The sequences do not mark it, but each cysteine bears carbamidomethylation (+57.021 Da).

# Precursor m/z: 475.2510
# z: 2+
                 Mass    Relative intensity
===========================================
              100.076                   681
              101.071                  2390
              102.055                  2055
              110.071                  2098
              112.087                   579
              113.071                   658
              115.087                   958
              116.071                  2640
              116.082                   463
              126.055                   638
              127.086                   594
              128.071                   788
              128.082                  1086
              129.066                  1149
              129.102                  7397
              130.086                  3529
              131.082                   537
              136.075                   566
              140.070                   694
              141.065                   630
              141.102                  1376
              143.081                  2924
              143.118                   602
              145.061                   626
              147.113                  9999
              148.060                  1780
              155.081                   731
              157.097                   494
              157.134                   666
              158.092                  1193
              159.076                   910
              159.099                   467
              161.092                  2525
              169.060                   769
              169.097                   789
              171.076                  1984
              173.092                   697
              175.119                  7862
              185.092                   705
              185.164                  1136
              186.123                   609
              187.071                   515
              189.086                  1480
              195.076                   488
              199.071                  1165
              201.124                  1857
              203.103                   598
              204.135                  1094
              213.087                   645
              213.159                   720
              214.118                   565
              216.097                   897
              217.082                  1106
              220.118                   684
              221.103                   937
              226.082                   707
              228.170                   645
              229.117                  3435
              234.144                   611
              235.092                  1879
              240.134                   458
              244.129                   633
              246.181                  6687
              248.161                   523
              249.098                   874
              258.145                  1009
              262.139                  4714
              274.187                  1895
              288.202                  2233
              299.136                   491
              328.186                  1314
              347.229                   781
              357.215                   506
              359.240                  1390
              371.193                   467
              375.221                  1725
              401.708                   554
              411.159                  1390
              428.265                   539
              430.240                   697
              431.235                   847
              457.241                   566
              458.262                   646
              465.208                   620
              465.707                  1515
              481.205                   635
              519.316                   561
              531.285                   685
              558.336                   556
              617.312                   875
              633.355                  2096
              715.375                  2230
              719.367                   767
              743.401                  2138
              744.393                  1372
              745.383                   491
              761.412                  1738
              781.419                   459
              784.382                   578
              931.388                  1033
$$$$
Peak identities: {"147.11": "y1", "246.18": "y2", "347.23": "y3", "519.32": "y5", "633.36": "y6", "761.41": "y7", "189.09": "b2", "129.10": "y1-H2O", "130.09": "y1-NH3", "228.17": "y2-H2O", "201.12": "y4-NH3^2", "743.40": "y7-H2O", "744.39": "y7-NH3", "171.08": "b2-H2O", "299.14": "b3-H2O", "161.09": "a2", "101.07": "immonium Q"}
Top hit: STQNTATVK, high
Modifications: none | Formula: C38H68N12O16 | Theoretical neutral mass: 948.4876 Da | Mass error: -0.2 ppm | Matched intensity: 34% | Cleavages seen: 6 of 8 | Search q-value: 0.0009 | Protein match: hexokinase (hk1, Q7ZUM3) | Organism: Danio rerio | Precursor neutral mass: 948.487 Da | Stretches of unproven order: S1-T2, T5-A6

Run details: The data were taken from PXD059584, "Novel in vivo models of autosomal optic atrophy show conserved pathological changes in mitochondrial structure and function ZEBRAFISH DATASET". Source species: Danio rerio. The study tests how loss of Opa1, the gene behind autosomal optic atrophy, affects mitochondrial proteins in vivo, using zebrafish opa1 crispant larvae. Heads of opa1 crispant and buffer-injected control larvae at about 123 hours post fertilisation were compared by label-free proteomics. Sample details: material: larval heads. Proteins were proteolysed with trypsin. These spectra were measured on Q Exactive. The software merged each recognised isotope cluster into one peak at charge 1.